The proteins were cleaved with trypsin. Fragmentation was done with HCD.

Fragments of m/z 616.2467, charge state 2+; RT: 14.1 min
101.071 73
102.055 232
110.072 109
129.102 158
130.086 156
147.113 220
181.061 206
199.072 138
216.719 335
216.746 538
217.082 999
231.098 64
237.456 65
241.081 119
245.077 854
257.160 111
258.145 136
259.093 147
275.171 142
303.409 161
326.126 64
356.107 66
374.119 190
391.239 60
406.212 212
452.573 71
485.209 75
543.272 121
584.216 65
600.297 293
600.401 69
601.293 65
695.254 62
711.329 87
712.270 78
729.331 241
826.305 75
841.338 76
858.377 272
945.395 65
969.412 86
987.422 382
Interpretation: DEEEEGHMQK - 90%
Modifications: none | Formula: C48H74N14O22S | Explained intensity: 72% | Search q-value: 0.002 | Residues whose order the peaks leave open: D1-E2
Fragment annotation: 147.113: y1; 275.171: y2; 406.212: y3; 543.272: y4; 600.297: y5; 729.331: y6; 858.377: y7; 987.422: y8; 245.077: b2; 374.119: b3; 129.102: y1-H2O; 130.086: y1-NH3; 257.160: y2-H2O; 258.145: y2-NH3; 711.329: y6-H2O; 969.412: y8-H2O; 485.209: y8-H2O 2+; 356.107: b3-H2O; 217.082: a2; 231.098: int(EE-CO); 241.081: int(EE-H2O); 259.093: int(EE); 326.126: int(GHM); 101.071: immonium Q; 102.055: immonium E; 110.072: immonium H